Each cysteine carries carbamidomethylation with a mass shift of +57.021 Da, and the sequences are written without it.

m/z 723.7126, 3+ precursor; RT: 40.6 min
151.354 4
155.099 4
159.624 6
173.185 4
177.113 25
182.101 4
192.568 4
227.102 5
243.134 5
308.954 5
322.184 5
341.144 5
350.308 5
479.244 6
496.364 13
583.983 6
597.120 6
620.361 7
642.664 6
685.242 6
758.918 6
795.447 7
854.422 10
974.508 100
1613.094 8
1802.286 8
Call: GDPASALLEILDPEQNIAFR
How sure: 90%
Modifications: none
Formula: C96H153N25O32
Monoisotopic mass: 2168.1113 Da
Precursor error: +2.1 ppm
Bonds covered: 5 of 19
Protein's organism: Helicobacter pylori
Neutral mass: 2168.116 Da
Order taken from the database: G1-A4, S5-E9, I10-D12, P13-Q15, N16-A18, F19-R20
Explained peaks: 322.184 y2 | 620.361 y5 | 974.508 y8 | 341.144 b4 | 854.422 b9 | 479.244 y8-NH3++ | 227.102 internal PE | 243.134 internal LE

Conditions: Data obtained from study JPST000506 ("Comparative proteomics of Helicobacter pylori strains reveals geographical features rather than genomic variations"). Sample details: organism: Helicobacter pylori. Digestion of the proteins employed trypsin.